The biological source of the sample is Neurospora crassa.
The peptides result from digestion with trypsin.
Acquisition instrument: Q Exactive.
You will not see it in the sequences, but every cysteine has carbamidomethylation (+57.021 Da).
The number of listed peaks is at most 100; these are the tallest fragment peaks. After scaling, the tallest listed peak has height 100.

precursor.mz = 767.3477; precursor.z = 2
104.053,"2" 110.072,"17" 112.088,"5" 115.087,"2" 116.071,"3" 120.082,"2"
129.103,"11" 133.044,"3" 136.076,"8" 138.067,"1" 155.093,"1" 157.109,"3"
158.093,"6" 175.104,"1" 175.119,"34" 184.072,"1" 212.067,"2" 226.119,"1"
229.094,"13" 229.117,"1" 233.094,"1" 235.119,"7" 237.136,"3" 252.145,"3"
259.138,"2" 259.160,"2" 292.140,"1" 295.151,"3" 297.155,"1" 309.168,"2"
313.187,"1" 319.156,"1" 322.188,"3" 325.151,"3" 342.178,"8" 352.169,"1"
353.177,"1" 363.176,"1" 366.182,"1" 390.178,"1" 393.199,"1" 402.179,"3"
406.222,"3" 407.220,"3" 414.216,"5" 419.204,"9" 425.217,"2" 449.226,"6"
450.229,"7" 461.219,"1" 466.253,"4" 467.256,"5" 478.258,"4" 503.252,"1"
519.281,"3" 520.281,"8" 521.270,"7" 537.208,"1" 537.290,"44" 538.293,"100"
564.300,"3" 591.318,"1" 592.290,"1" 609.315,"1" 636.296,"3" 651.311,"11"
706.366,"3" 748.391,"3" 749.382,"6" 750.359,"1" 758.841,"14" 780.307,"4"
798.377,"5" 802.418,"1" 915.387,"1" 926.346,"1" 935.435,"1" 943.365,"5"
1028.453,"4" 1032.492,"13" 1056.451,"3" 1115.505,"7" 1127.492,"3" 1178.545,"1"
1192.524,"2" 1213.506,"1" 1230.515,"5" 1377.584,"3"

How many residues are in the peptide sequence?
Number of residues: 12.

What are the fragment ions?
175.119 (y(1) +R), 591.318 (y(5)), 1028.453 (y(8) +NCY), 1115.505 (y(9) +S), 1230.515 (y(10) +D), 1377.584 (y(11) +F), 419.204 (b(3) +RFD), 780.307 (b(6) +SNC), 943.365 (b(7) +Y), 1056.451 (b(8) +I), 1127.492 (b(9) +A), 157.109 (y(1)-H2O), 158.093 (y(1)-NH3), 259.138 (y(2)-NH3), 390.178 (y(3)-NH3), 461.219 (y(4)-NH3), 1213.506 (y(10)-NH3), 402.179 (b(3)-NH3), 926.346 (b(7)-NH3), 758.841 (precursor-NH3^2), 104.053 (M immonium), 120.082 (F immonium), 133.044 (C(cam) immonium), 136.076 (Y immonium)

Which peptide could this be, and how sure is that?
RFDSNCYIAMTR, probability 0.99

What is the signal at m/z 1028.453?
You are looking at y(8) at m/z 1028.453, which corresponds to the last 8 residues (NCYIAMTR), charge 1+.

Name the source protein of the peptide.
Homoserine O-acetyltransferase (met-5, Q1K8F9), residues 302 to 313.

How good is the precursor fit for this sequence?
Against the calculated m/z of 767.3505, the error is -3.6 ppm.

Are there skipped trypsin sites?
Yes, 1; the enzyme did not cut after R1.